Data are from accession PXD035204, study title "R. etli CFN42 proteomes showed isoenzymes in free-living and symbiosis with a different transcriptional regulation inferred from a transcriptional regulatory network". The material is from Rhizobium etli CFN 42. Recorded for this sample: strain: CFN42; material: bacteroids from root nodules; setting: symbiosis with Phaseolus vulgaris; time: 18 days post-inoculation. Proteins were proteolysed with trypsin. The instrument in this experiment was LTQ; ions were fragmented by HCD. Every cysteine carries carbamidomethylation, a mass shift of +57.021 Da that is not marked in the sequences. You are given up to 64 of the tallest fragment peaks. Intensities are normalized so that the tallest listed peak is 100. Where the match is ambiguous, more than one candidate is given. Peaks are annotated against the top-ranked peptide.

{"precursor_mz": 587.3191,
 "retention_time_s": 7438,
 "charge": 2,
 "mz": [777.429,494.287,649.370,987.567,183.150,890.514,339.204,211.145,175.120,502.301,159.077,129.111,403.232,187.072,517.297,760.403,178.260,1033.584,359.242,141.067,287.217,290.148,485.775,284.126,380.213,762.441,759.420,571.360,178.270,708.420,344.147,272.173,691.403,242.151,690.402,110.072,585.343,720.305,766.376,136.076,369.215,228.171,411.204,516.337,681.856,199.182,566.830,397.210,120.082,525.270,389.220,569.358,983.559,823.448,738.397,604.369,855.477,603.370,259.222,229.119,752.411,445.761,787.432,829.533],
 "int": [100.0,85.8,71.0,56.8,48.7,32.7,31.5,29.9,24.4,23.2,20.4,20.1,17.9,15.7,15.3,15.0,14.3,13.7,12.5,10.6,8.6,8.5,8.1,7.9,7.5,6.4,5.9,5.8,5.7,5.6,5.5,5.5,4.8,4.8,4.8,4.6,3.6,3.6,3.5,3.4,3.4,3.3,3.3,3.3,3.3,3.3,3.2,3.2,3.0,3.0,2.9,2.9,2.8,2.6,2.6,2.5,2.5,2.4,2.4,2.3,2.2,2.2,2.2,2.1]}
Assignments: 175.120 -> y1, 290.148 -> y2, 403.232 -> y3, 502.301 -> y4, 649.370 -> y5, 777.429 -> y6, 389.220 -> y6²⁺, 890.514 -> y7, 445.761 -> y7²⁺, 987.567 -> y8, 494.287 -> y8²⁺, 187.072 -> b2, 284.126 -> b3, 397.210 -> b4, 525.270 -> b5, 759.420 -> y6-H2O, 760.403 -> y6-NH3, 380.213 -> y6-H2O²⁺, 485.775 -> y8-NH3²⁺, 159.077 -> a2, 369.215 -> a4, 183.150 -> int. PL-CO, 211.145 -> int. PL, 229.119 -> int. ID, 242.151 -> int. LQ, 339.204 -> int. PLQ, 585.343 -> int. PLQFV, 120.082 -> imm F
Top candidate: GEPLQFVIDR (0.99)
Mods: none
Formula: C53H84N14O16
Mass error: +4.0 ppm
Explained intensity: 76%
Cleavages seen: 8 of 9
From protein: Probable hydroxyacid dehydrogenase protein (RHE_CH00179, Q2KDT2)
Order taken from the database: G1-E2